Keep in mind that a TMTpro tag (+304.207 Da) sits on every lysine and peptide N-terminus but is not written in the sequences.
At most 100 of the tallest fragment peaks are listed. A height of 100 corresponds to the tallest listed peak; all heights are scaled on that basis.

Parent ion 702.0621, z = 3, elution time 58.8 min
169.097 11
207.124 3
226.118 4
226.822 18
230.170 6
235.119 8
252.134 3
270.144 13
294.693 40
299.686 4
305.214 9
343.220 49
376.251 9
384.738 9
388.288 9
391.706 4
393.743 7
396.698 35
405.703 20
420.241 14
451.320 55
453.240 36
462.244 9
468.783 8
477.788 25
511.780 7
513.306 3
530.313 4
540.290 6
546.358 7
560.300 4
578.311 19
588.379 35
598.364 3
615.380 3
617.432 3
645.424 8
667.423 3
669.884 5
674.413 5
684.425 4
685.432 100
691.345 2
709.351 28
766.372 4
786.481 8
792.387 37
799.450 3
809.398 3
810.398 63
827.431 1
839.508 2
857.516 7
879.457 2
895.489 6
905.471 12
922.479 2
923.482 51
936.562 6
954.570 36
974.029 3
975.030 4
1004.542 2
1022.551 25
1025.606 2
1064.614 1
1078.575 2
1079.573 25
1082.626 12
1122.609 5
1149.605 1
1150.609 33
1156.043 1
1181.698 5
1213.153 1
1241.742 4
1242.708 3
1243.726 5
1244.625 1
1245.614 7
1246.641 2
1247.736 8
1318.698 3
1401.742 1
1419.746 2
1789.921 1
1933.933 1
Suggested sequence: DGTMTLVGAPATPHK
Confidence: 0.99
Chemical formula: C80[13C]14H156N20[15N]4O27S
Calculated monoisotopic mass: 2103.1644 Da
Share of listed intensity explained: 75%
Observed mass: 2103.164 Da
Peak assignments:
- internal AP, 169.097
- internal PH-CO, 207.124
- internal GAP, 226.118
- internal PH, 235.119
- internal PAT-H2O, 252.134
- internal PAT, 270.144
- y2++, 294.693
- cleaved tag, 305.214
- y3++, 343.220
- y4-H2O++, 384.738
- y4++, 393.743
- b1+, 420.241
- y1+, 451.320
- y6-H2O++, 468.783
- y6++, 477.788
- y7++, 513.306
- b3-H2O+, 560.300
- b3+, 578.311
- y2+, 588.379
- y3-H2O+, 667.423
- y3+, 685.432
- b4-H2O+, 691.345
- b4+, 709.351
- y4+, 786.481
- b5-H2O+, 792.387
- b5+, 810.398
- b14++, 827.431
- y5-H2O+, 839.508
- y5+, 857.516
- a6+, 895.489
- b6-H2O+, 905.471
- b6+, 923.482
- y6-H2O+, 936.562
- y6+, 954.570
- b7-H2O+, 1004.542
- b7+, 1022.551
- y7+, 1025.606
- y8-H2O+, 1064.614
- b8+, 1079.573
- y8+, 1082.626
- a9+, 1122.609
- b9+, 1150.609
- y9+, 1181.698
- b11+, 1318.698
- b12-H2O+, 1401.742
- b12+, 1419.746

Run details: Protease: trypsin. Acquisition instrument: Orbitrap Fusion Lumos.